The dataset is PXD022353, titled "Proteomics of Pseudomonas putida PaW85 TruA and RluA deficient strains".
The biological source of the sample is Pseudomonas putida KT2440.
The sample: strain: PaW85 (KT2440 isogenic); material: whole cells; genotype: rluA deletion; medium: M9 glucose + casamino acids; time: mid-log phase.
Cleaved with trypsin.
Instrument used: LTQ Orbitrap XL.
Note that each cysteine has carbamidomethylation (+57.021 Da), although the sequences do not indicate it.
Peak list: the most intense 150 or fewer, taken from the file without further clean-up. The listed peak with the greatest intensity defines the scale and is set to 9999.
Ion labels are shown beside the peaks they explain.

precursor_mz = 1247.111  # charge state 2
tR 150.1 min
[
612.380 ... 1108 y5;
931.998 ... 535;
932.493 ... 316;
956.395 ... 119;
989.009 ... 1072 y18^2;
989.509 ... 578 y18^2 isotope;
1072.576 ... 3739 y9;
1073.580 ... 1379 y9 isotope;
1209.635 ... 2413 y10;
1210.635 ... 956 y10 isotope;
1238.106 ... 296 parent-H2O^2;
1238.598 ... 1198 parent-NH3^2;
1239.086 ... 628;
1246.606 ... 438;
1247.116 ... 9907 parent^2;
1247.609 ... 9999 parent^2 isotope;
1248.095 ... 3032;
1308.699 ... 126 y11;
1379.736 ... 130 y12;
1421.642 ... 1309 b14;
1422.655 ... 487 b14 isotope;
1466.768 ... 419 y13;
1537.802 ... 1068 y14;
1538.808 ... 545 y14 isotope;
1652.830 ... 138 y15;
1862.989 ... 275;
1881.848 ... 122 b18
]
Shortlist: {"VMNGDNPLDASAVHPEAYPLVQR": "90%"}
Elemental formula: C108H169N31O35S
Theoretical neutral mass: 2492.2118 Da
Bond coverage: 9 of 22
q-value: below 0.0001
Protein: Transcriptional accessory protein (yhgF, Q88R88)
Location: 641-663
Species: Pseudomonas putida
Neutral mass: 2492.207 Da
Residues whose order the peaks leave open: V1-D5, N6-L8, P15-Y18, P19-R23